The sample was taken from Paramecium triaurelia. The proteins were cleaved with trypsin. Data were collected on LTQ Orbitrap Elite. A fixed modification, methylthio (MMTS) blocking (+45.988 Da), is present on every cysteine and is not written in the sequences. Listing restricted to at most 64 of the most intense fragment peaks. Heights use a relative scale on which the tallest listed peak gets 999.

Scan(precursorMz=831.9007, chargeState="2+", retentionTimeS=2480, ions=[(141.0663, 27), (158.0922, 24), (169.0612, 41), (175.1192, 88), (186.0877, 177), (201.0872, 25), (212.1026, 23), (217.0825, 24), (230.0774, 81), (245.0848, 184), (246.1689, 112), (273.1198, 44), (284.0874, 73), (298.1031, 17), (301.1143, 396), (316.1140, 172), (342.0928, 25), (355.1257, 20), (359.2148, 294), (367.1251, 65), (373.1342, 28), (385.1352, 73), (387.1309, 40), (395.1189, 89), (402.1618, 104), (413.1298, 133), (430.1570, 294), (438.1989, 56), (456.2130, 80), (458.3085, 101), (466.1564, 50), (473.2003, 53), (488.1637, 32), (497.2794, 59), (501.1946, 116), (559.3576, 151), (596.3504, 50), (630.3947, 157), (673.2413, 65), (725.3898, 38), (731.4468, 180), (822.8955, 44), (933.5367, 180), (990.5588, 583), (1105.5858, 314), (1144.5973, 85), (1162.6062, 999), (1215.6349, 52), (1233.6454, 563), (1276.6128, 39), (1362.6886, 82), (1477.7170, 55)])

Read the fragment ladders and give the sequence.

The precursor m/z of 831.9007 at charge 2+ translates to a neutral mass of 1661.787 Da.

y series, C-terminal residue first, counted from water plus a proton (19.018):
y1 175.1192: +156.1014 = R
y? 458.3085: +283.1893 = an unassigned stretch
y? 559.3576: +101.0491 = T
y? 630.3947: +71.0371 = A
y? 731.4468: +101.0521 = T
y? 933.5367: +202.0899 = a mass that would fit A + M, or T + T
y? 990.5588: +57.0221 = G
y? 1105.5858: +115.0270 = D
y? 1162.6062: +57.0204 = G
y? 1233.6454: +71.0392 = A
y? 1362.6886: +129.0432 = E
y? 1477.7170: +115.0284 = D
From the end of the y ladder to the whole peptide (MH+): 185.08 = a mass that would fit A + N, or G + Q

The b ions, taken from the N-terminus, build up from a proton (1.007):
b2 186.0877: +185.0804 = a mass that would fit A + N, or G + Q
b3 301.1143: +115.0266 = D
b4 430.1570: +129.0427 = E
b5 501.1946: +71.0376 = A
b7 673.2413: +172.0467 = a mass that would fit D + G

Result: [185.0804]DEAGDG[202.0899]TAT[283.1893]R, incomplete where a mass is shown.

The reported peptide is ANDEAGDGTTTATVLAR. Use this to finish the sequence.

AN weighs 185.080, for the gap of 185.0804.
TT weighs 202.095, for the gap of 202.0899.
VLA weighs 283.190, for the gap of 283.1893.
The peptide's calculated mass is 1661.786 Da.

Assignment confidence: 0.99
Fragment matches:
1162.61  y12
990.56  y10
1233.65  y13
301.11  b3
1105.59  y11
430.16  b4
731.45  y7
933.54  y9
186.09  b2
316.11  internal DEA
630.39  y6
559.36  y5
413.13  b4-NH3
501.19  b5
402.16  a4
458.31  y4
175.12  y1
1144.60  y12-H2O
1362.69  y14
230.08  internal ND
284.09  b3-NH3
673.24  b7
1477.72  y15
473.20  a5
1215.63  y13-H2O
273.12  a3
822.90  p-H2O²⁺
169.06  b2-NH3
373.13  internal DEAG
201.09  internal EA
158.09  a2
298.10  internal DEA-H2O